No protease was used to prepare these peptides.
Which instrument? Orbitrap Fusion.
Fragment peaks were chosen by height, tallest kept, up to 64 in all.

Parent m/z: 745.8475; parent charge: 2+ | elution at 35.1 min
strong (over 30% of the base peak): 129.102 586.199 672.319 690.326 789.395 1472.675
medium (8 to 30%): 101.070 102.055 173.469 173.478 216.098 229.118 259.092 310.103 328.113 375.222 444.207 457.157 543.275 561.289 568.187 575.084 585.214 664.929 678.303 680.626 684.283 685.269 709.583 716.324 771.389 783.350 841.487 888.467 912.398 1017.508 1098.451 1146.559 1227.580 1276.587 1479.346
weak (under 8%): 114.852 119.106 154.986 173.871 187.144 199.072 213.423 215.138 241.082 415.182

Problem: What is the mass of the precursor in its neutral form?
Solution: Taking the proton mass 1.00728 off the m/z and then multiplying by 2 gives 1489.680 Da.

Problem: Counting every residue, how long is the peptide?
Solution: 13 residues.

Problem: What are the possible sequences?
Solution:
1. QSEEEVVEGEKEV [firm, 99%]

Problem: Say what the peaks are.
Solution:
mz,ion
789.395,y7+
690.326,y6+
672.319,y6-H2O+
586.199,b5-NH3+
1017.508,y9+
375.222,y3+
457.157,b4-NH3+
678.303,b12-H2O++
259.092,int(EE)
585.214,b5-H2O+
684.283,b6-H2O+
444.207,int(EGEK)
888.467,y8+
783.350,b7-H2O+
1098.451,b10-H2O+
561.289,y5+
771.389,y7-H2O+
229.118,y2-H2O+
102.055,immonium E
543.275,y5-H2O+
685.269,b6-NH3+
1146.559,y10+
328.113,b3-NH3+
912.398,b8-H2O+
101.070,a1+
216.098,b2+
241.082,int(EE-H2O)
415.182,int(VEGE)
199.072,b2-NH3+